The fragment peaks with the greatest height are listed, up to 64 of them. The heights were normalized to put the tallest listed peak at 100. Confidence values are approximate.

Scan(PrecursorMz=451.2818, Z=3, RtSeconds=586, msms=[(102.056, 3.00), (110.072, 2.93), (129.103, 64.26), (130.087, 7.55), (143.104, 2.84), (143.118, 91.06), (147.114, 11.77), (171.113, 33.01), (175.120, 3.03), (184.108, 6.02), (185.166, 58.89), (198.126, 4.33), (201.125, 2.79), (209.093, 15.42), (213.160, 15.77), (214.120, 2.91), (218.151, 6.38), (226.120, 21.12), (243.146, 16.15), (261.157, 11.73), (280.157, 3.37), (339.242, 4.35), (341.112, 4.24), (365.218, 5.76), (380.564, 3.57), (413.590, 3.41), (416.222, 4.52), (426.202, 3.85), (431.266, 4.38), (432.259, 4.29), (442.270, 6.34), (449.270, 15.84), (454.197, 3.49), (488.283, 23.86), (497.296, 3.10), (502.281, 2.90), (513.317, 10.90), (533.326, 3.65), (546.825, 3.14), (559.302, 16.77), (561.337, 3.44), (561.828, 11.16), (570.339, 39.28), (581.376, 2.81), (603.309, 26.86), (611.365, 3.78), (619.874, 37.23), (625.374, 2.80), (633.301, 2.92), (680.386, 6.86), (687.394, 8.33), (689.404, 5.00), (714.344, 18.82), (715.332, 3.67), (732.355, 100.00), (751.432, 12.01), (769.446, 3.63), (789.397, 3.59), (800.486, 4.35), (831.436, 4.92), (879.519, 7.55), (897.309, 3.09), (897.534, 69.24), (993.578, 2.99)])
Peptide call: LVNKPLKGHFAK (very strong, 99%)
Elemental formula: C64H106N18O14
Residues the ladder does not order: none
Annotation:
ion	m/z
y1	147.114
y2	218.151
y3	365.218
y4	502.281
y5	559.302
y5(2+)	280.157
y6	687.394
y7	800.486
y8	897.534
y8(2+)	449.270
y9(2+)	513.317
y10(2+)	570.339
y10(3+)	380.564
y11(2+)	619.874
b2	213.160
y1-H2O	129.103
y1-NH3	130.087
y2-NH3	201.125
y10-NH3(2+)	561.828
y11-NH3(2+)	611.365
a2	185.166
internal-KPL	339.242
internal-PLKGHF	680.386
imm H	110.072
Apparently also in the isolation window: AVEDGGLNK/2 at m/z 451.73, with b2 171.113, y2 261.157, y4 431.266, y5 488.283, y6 603.309, y7 732.355

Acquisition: This one is from Desulfofundulus sp. TPOSR. Recorded for this sample: strain: TPOSR (DSM 110707); genome: GCF_011393055.1; material: cells; treatment: lactate (20 mM) as electron donor; time: mid-exponential phase. enzyme=trypsin. Instrument = Orbitrap Exploris 480; fragmentation = HCD.